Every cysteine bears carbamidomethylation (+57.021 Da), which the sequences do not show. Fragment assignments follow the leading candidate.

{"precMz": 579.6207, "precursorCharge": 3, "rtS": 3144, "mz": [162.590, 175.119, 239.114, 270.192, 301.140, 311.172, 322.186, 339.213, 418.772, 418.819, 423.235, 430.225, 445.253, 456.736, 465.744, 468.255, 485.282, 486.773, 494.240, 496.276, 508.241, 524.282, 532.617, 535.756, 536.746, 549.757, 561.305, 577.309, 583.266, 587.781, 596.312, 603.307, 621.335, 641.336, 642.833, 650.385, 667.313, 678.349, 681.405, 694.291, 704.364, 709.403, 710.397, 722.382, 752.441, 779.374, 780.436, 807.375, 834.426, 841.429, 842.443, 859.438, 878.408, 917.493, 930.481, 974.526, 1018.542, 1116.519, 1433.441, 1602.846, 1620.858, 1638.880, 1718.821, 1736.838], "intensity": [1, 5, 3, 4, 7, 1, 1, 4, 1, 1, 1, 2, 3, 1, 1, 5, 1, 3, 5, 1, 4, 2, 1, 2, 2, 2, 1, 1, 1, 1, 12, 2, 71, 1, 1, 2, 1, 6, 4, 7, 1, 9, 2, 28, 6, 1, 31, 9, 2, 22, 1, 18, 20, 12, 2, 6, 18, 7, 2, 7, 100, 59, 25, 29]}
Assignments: 175.119 -> y1, 322.186 -> y2, 423.235 -> y3, 524.282 -> y4, 621.335 -> y5, 311.172 -> y5^2+, 722.382 -> y6, 859.438 -> y7, 430.225 -> y7^2+, 930.481 -> y8, 465.744 -> y8^2+, 270.192 -> b2, 694.291 -> b5, 807.375 -> b6, 878.408 -> b7, 508.241 -> b8^2+, 1116.519 -> b9, 841.429 -> y7-H2O, 456.736 -> y8-H2O^2+, 577.309 -> y10-H2O^2+, 339.213 -> b3-H3PO4, 468.255 -> b4-H3PO4, 596.312 -> b5-H3PO4, 709.403 -> b6-H3PO4, 780.436 -> b7-H3PO4, 917.493 -> b8-H3PO4, 1018.542 -> b9-H3PO4, 549.757 -> b9-H2O^2+, 1736.838 -> precursor, 239.114 -> internal HT
Best candidate: RLS[+79.9663]EQLAHTPTTFR
Match confidence: confident
Alternative assignments: n/a
Mods: phosphorylation on S3
Calculated mass: 1735.8407 Da
Neutral mass: 1735.840 Da

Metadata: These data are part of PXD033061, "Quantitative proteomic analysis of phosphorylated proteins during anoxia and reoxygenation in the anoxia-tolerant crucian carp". Source species: Carassius carassius. Conditions of this sample: material: brain; extract: phosphopeptides (TiO2 enrichment). The protease here was trypsin. Data were collected on Q Exactive.